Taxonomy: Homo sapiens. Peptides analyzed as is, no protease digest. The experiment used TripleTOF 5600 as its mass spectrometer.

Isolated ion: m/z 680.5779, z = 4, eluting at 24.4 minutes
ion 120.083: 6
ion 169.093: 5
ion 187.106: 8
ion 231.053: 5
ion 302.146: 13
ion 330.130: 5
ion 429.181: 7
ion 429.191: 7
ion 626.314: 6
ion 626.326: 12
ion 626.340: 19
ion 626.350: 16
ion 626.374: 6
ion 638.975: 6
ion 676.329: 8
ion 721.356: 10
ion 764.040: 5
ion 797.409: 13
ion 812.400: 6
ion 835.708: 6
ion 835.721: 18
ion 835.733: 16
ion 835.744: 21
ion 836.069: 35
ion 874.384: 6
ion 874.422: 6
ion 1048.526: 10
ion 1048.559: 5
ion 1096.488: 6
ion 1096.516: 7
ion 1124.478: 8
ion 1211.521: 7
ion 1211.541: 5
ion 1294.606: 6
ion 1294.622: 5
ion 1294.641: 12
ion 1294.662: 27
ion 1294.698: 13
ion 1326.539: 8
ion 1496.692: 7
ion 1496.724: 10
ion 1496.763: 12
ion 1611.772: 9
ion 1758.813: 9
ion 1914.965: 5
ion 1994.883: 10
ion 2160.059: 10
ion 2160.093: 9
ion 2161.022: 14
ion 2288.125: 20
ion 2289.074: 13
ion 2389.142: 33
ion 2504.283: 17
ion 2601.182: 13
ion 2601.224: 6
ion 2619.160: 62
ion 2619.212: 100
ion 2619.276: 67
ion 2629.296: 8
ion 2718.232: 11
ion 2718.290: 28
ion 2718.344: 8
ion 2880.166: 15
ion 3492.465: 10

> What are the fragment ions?
120.083 -> imm(F); 187.106 -> a_2; 302.146 -> y_2; 330.130 -> b_3; 626.340 -> y_5; 638.975 -> y_17³⁺; 676.329 -> parent-NH3⁴⁺; 812.400 -> y_7; 835.733 -> y_22³⁺; 836.069 -> y_22³⁺ 13C; 1048.526 -> y_9-NH3; 1294.662 -> y_12; 1496.692 -> b_13; 1496.724 -> y_14; 1611.772 -> y_15; 1758.813 -> y_16; 2161.022 -> y_19; 2289.074 -> y_20

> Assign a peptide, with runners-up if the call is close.
VDDTQFVRFDSDAASPRGEPRAPW, 0.99

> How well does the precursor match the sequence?
The m/z calculates to 680.5769, so the error is +1.4 ppm.